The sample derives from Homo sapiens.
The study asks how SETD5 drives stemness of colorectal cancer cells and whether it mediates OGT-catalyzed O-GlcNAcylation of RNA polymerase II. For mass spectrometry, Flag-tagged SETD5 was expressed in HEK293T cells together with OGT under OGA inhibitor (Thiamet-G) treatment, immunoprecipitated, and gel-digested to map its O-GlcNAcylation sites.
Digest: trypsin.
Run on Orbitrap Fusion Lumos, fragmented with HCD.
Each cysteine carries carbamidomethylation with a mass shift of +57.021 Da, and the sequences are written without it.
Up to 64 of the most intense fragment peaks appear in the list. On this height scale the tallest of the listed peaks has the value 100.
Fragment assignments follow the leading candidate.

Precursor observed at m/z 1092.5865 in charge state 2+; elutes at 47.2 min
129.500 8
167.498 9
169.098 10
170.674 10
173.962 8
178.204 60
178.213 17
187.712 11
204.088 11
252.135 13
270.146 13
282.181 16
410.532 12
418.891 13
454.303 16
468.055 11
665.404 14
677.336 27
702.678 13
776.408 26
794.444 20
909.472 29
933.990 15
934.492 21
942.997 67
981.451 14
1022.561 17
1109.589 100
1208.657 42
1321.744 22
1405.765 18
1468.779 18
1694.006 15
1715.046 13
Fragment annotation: 169.098 [int. PA]; 252.135 [int. PGP]; 270.146 [int. PAT]; 282.181 [b3-H2O]; 454.303 [y4]; 665.404 [y7]; 677.336 [int. PATFM[+15.9949]L]; 794.444 [y8]; 909.472 [y9]; 933.990 [y18-H2O^2]; 934.492 [y18-NH3^2]; 942.997 [y18^2]; 1022.561 [y10]; 1109.589 [y11]; 1208.657 [y12]; 1321.744 [y13]; 1468.779 [y14]
Top candidate: LSVPATFM[+15.9949]LVSLDEGPGPPIK
Confidence: secure, 99%
Modifications: oxidation on M8
Calculated monoisotopic mass: 2183.1548 Da
Precursor error: +1.7 ppm
Matched intensity: 63%
Bond coverage: 10 of 20
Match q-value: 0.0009
Protein: Ubiquitin carboxyl-terminal hydrolase 9X (USP9X, Q93008)
Residues: 2199-2219
Observed mass: 2183.158 Da